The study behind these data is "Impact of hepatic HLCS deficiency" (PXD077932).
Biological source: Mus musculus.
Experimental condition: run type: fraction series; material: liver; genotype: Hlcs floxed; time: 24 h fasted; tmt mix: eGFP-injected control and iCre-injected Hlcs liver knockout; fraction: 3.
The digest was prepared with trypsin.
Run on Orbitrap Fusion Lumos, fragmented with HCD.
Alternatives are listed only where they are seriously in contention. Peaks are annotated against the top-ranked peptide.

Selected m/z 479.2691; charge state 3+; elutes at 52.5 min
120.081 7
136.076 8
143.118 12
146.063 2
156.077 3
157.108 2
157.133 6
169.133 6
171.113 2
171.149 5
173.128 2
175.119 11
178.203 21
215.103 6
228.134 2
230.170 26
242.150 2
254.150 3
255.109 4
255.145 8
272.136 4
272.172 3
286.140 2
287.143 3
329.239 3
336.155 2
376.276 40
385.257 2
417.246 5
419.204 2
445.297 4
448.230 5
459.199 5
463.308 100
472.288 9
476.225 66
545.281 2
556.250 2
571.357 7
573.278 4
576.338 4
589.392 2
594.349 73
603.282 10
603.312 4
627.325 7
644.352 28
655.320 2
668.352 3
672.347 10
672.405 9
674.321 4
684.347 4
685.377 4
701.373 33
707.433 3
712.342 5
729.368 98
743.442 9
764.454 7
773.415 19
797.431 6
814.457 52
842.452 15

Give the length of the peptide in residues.
11 residues long.

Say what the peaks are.
376.276 (y1 +K[TMT6plex]); 463.308 (y2 +S); 594.349 (y3 +M); 707.433 (y4 +I); 764.454 (y5 +G); 272.136 (b2 +RD); 419.204 (b3 +F); 476.225 (b4 +G); 573.278 (b5 +P); 287.143 (b5²⁺); 672.347 (b6 +V); 729.368 (b7 +G); 842.452 (b8 +I); 445.297 (y2-H2O); 576.338 (y3-H2O); 255.109 (b2-NH3); 459.199 (b4-NH3); 556.250 (b5-NH3); 655.320 (b6-NH3); 712.342 (b7-NH3); 448.230 (a4); 545.281 (a5); 644.352 (a6); 701.373 (a7); 814.457 (a8); 143.118 (GI-CO internal); 171.113 (GI internal); 254.150 (GPV internal); 120.081 (imm(F)); 230.170 (cleaved tag)

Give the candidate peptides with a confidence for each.
RDFGPVGIMSK[TMT6plex] (0.99)